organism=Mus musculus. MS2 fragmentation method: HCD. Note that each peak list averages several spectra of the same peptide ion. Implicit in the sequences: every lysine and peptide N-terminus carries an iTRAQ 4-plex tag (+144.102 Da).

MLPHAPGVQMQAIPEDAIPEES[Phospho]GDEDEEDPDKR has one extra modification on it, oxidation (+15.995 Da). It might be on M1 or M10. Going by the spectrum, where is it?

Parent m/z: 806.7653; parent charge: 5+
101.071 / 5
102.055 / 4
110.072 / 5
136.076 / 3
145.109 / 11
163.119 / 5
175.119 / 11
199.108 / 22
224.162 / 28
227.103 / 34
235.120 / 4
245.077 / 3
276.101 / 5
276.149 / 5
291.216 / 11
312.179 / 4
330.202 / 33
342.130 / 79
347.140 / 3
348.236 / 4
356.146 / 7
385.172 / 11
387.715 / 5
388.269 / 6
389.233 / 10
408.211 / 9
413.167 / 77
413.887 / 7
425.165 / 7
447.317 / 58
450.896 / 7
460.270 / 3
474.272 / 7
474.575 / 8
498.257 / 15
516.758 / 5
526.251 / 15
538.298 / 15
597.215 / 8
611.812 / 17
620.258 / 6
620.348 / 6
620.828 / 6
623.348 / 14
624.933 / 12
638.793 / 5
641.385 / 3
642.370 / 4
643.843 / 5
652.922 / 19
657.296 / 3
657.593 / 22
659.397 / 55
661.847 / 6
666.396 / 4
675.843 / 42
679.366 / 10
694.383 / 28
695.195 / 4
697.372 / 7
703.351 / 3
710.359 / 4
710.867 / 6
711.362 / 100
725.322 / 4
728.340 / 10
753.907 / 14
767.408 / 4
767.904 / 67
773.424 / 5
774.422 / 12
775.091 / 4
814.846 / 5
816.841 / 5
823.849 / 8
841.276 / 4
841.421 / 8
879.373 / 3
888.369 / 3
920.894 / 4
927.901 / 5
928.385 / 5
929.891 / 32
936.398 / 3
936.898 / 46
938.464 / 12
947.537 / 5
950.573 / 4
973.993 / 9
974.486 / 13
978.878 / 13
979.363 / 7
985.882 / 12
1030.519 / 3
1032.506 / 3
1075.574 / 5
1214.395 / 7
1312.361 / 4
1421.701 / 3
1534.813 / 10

Ion evidence (b9^2 at 538.298, b4 at 623.348 and b5 at 694.383) fits M10, not M1. The modification is assigned to M10: MLPHAPGVQM[Oxidation]QAIPEDAIPEES[Phospho]GDEDEEDPDKR.

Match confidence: 0.99
Ions assigned: 175.12 y1, 447.32 y2, 224.16 y2^2, 659.40 y4, 330.20 y4^2, 774.42 y5, 387.72 y5^2, 1032.51 y7, 516.76 y7^2, 638.79 y9^2, 985.88 y15^2, 657.59 y15^3, 276.15 b1, 389.23 b2, 623.35 b4, 312.18 b4^2, 694.38 b5, 947.54 b8, 474.27 b8^2, 1075.57 b9, 538.30 b9^2, 611.81 b10^2, 675.84 b11^2, 1421.70 b12, 711.36 b12^2, 1534.81 b13, 767.90 b13^2, 938.46 b16^2, 973.99 b17^2, 1030.52 b18^2, 641.39 y4-H2O, 642.37 y4-NH3, 823.85 y13-H3PO4^2, 888.37 y14-H3PO4^2, 936.90 y15-H3PO4^2, 773.42 b6-H2O, 666.40 a5, 199.11 internal PE-CO, 227.10 internal PE, 235.12 internal PH, 245.08 internal ED, 276.10 internal QM[Oxidation], 342.13 internal PED, 347.14 internal M[Oxidation]QA, 356.15 internal PEE, 413.17 internal PEDA, 526.25 internal PEDAI, 657.30 internal PGVQM[Oxidation]Q, 695.20 internal PEES[Phospho]GD, 101.07 imm Q, 102.06 imm E, 110.07 imm H, 145.11 whole tag, 974.49 b17^2 iso1